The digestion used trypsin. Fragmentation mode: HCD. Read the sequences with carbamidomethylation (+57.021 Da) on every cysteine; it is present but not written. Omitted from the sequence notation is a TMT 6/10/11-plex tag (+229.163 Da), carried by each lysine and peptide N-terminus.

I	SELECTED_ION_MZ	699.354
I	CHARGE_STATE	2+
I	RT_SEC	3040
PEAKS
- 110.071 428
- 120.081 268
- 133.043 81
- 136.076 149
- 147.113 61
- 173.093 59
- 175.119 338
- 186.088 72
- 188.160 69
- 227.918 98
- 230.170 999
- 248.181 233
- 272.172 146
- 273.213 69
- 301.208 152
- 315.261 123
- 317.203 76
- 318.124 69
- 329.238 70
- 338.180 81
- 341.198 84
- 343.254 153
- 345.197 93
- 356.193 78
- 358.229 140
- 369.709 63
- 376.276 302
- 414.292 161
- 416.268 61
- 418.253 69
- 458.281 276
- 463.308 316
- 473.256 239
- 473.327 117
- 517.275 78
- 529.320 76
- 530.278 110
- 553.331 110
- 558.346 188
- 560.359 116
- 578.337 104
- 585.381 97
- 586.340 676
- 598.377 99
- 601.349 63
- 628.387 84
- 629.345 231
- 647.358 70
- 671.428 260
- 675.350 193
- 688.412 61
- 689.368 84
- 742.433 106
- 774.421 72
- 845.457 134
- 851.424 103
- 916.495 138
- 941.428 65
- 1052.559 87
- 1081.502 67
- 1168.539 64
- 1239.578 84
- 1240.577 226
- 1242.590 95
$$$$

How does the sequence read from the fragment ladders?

Precursor (2+) at m/z 699.354: neutral mass 1396.693 Da.

y series, C-terminal end first, starting from the mass of water plus a proton (19.018):
y1 175.119: +156.101 = R
y 851.424: +676.305 = unidentified residues
y 1081.502: +230.078 = a gap that may be E + T (this step gives no order)
From the end of the y ladder to the whole peptide (MH+): 316.20 = S with the terminal +229.16

b ladder from the N-terminus, baseline proton = 1.007:
b1 317.203: +316.196 = S with the terminal +229.16
b2 418.253: +101.050 = T
b4 675.350: +257.097 = a gap that may be A + W, or C(+57.02) + P, or E + Q (this step gives no order)
b5 774.421: +99.071 = V
b6 845.457: +71.036 = A
b7 916.495: +71.038 = A
MH+ minus water minus the last b ion: 463.20 = unidentified residues

b 418.253 plus y 851.424 differs from the neutral mass plus two protons by 129.03 = E
b 675.350 plus y 851.424 differs from the neutral mass plus two protons by 128.07 = Q
b 916.495 plus y 175.119 differs from the neutral mass plus two protons by 307.09 = a gap that may be C(+57.02) + F (this step gives no order)

What the steps support is STEQVAA[307.09 Da]R; they leave the rest open.

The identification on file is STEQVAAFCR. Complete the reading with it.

307.09 Da is FC(cam), whose residues add up to 307.099.
Total: 1396.697 Da calculated, 1396.693 Da from the precursor.

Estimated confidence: 99%
What each peak is:
| m/z | ion |
|---|---|
| 120.081 | imm F |
| 133.043 | imm C(cam) |
| 175.119 | y1 |
| 230.170 | whole tag |
| 317.203 | b1 |
| 318.124 | y2-17 |
| 418.253 | b2 |
| 647.358 | a4 |
| 675.350 | b4 |
| 774.421 | b5 |
| 845.457 | b6 |
| 851.424 | y7 |
| 916.495 | b7 |
| 1081.502 | y9 |